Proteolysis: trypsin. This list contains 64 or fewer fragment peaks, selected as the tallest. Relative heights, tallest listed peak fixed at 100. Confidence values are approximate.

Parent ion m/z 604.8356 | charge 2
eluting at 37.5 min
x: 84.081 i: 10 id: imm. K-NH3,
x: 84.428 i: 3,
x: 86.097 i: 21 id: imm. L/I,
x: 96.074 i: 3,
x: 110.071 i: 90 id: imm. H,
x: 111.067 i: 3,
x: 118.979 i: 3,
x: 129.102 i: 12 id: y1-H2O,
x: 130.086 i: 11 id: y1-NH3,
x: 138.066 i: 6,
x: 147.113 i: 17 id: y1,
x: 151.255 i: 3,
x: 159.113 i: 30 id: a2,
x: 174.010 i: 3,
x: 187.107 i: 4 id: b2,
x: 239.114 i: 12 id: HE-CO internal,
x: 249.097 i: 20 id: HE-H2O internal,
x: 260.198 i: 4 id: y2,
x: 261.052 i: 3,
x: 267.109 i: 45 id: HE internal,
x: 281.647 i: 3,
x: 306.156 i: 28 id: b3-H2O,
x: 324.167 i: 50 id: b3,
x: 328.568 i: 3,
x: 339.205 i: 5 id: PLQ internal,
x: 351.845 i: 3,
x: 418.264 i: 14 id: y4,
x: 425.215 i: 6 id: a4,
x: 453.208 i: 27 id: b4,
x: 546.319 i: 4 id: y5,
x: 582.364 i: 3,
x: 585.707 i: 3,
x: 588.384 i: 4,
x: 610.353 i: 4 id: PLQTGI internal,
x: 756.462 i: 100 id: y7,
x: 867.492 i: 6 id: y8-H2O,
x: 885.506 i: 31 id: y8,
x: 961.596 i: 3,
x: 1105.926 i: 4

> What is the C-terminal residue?
K = lysine.

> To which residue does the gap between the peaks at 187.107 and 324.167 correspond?
Taking the difference yields 137.060, in agreement with histidine (H), residue mass 137.059.

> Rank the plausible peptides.
- SVHEPLQTGIK	99%

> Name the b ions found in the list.
b2, b3 and b4.

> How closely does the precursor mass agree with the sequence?
A theoretical m/z of 604.8353 puts the error at +0.5 ppm.

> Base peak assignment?
At m/z 756.462 the ion is y7, which denotes the last 7 residues (PLQTGIK), charge 1+.

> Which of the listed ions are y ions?
y1, y2, y4, y5, y7 and y8.